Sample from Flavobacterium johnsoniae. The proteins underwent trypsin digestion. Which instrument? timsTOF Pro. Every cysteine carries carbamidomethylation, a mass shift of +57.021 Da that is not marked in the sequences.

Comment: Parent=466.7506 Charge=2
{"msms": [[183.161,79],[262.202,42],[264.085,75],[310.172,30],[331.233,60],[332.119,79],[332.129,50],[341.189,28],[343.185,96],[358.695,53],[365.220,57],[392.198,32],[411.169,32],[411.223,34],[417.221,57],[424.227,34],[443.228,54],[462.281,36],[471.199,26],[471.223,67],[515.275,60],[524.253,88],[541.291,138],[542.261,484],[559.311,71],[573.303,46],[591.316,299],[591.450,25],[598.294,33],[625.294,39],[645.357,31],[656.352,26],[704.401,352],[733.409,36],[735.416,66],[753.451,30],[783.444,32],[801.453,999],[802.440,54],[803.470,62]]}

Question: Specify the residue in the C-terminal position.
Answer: K, lysine.

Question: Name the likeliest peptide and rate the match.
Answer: {"MPLEMAIK": "very strong, 99%"}

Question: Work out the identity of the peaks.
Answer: y3 331.233, y5 591.316, y6 704.401, y7 801.453, b4 471.223, y5-H2O 573.303, y7-H2O 783.444, int(EMA) 332.129, int(PLEMA) 542.261